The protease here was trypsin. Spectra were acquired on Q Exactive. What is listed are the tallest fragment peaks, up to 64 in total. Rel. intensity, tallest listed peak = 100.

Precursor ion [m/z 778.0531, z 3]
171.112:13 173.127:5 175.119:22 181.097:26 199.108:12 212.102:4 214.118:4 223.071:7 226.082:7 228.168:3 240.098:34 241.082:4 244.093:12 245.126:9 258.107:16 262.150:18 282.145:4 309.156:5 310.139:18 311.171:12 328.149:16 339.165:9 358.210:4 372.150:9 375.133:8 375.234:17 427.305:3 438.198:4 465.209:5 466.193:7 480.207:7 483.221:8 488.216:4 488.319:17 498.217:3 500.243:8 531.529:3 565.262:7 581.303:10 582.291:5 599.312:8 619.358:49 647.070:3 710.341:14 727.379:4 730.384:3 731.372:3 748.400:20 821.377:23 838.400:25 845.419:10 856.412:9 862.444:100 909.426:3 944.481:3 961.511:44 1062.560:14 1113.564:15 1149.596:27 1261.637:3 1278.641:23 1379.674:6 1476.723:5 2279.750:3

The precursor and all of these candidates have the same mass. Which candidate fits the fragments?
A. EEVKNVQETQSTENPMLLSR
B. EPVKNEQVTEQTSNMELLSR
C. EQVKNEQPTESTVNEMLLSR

EQVKNEQPTESTVNEMLLSR, candidate C. Number of matched b and y ions: 5 for A, 6 for B and 16 for C.

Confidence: 0.99
Peak assignments: 171.112: int PT-CO, 175.119: y1, 181.097: int PT-H2O, 199.108: int PT, 214.118: int VN, 226.082: int NE-H2O, 228.168: int VK, 240.098: b2-H2O, 241.082: b2-NH3, 244.093: int NE, 245.126: y2-NH3, 258.107: b2, 262.150: y2, 310.139: int PTE-H2O, 328.149: int PTE, 339.165: b3-H2O, 358.210: y3-NH3, 372.150: int NEQ, 375.133: int NEM, 375.234: y3, 488.216: int NEML, 488.319: y4, 500.243: int KNEQ, 581.303: b5-H2O, 582.291: b5-NH3, 599.312: b5, 619.358: y5, 710.341: b6-H2O, 730.384: y6-H2O, 731.372: y6-NH3, 748.400: y6, 838.400: b7-H2O, 845.419: y7-NH3, 856.412: b7, 862.444: y7, 944.481: y8-NH3, 961.511: y8, 1062.560: y9, 1149.596: y10, 1278.641: y11, 1379.674: y12, 1476.723: y13